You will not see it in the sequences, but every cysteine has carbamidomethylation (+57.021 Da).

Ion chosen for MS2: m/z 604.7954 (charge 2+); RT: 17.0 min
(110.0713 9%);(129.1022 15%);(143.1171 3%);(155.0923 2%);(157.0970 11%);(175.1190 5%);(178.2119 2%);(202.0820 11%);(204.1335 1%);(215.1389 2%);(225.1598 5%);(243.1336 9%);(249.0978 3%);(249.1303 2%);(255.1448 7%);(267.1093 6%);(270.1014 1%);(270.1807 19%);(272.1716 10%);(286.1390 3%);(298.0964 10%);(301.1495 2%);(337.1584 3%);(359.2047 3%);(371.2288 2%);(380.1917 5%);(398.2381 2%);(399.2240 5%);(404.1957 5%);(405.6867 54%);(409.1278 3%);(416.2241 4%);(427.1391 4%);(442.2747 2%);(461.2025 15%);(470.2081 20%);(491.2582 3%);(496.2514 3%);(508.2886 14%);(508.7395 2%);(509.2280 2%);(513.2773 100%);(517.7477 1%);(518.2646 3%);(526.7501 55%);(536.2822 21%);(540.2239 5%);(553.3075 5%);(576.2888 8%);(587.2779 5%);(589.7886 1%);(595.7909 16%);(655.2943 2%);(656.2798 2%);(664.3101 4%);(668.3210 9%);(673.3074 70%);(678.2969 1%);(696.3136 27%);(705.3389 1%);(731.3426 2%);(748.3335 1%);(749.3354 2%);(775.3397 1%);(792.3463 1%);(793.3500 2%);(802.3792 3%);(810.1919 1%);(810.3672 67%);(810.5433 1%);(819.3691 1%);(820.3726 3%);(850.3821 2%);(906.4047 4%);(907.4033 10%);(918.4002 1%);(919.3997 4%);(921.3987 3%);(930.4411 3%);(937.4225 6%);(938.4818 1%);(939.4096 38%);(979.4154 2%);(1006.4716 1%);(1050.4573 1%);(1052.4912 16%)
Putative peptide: GVLEHCPGSPR
Certainty: high, 99%
Theoretical neutral mass: 1207.5768 Da
Precursor error: -0.4 ppm
Explained intensity: 87%
Bond coverage: 10 of 10
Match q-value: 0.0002
Neutral mass: 1207.576 Da
Residues the ladder does not order: none
Fragment annotation: y1 at 175.1190; y2 at 272.1716; y3 at 359.2047; y4 at 416.2241; y5 at 513.2773; y6 at 673.3074; y6^2 at 337.1584; y7 at 810.3672; y7^2 at 405.6867; y8 at 939.4096; y8^2 at 470.2081; y9 at 1052.4912; y9^2 at 526.7501; y10^2 at 576.2888; b2 at 157.0970; b3 at 270.1807; b4 at 399.2240; b5 at 536.2822; b6 at 696.3136; b8 at 850.3821; b9 at 937.4225; y2-17 at 255.1448; y5-17 at 496.2514; y6-18 at 655.2943; y6-17 at 656.2798; y8-18 at 921.3987; y8-18^2 at 461.2025; b6-18 at 678.2969; b9-18 at 919.3997; b10-18^2 at 508.7395; a2 at 129.1022; a4 at 371.2288; a5 at 508.2886; a6 at 668.3210; precursor-18^2 at 595.7909; internal LE-28 at 215.1389; internal LE at 243.1336; internal EH-18 at 249.0978; internal EH at 267.1093; internal HC-28 at 270.1014; internal HC at 298.0964; internal LEH at 380.1917; internal EHC-18 at 409.1278; internal EHC at 427.1391; internal LEHC at 540.2239; immonium H at 110.0713

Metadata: Recorded for this sample: run type: standard; material: synthetic tryptic peptide pool. The instrument was Orbitrap Fusion ETD, and the fragmentation method was HCD. The sample consists of synthetic peptides.